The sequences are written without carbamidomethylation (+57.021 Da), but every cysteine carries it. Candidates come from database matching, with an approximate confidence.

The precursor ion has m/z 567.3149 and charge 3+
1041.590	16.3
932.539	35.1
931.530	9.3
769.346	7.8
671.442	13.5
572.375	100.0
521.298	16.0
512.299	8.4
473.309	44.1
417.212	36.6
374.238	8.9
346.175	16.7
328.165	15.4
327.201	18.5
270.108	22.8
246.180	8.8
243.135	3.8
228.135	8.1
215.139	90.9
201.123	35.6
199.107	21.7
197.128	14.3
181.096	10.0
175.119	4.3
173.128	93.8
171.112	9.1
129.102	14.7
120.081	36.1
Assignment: EIPTFAPGDTVVVQVK
P(correct): 0.90
Modified residues: none; Calculated monoisotopic mass: 1698.9192 Da; Matched intensity: 90%; Bond coverage: 7 of 15; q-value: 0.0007; Protein match: Large ribosomal subunit protein bL19 (rplS, Q88MV3); Location: 17-32; Observed mass: 1698.923 Da
Fragment annotation:
imm(F)	120.081
y1-H2O	129.102
internal-PT-CO	171.112
internal-TV-CO	173.128
internal-PT-H2O	181.096
internal-PT	199.107
internal-TV	201.123
a2	215.139
internal-VQ	228.135
b2	243.135
y2	246.180
internal-PGD	270.108
internal-VVQ	327.201
internal-PTF-H2O	328.165
internal-PTF	346.175
y3	374.238
internal-PTFA	417.212
y4	473.309
y10-H2O++	512.299
y10++	521.298
y5	572.375
y6	671.442
y10	1041.590

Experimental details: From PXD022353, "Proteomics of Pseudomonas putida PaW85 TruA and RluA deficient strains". Sample from Pseudomonas putida KT2440. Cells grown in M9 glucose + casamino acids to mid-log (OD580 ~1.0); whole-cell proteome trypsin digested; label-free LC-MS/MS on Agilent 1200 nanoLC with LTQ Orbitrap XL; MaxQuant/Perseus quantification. Experimental condition: strain: PaW85 (KT2440 isogenic); material: whole cells; genotype: truA deletion; medium: M9 glucose + casamino acids; time: mid-log phase. Proteolytic enzyme: trypsin. Acquired on LTQ Orbitrap XL.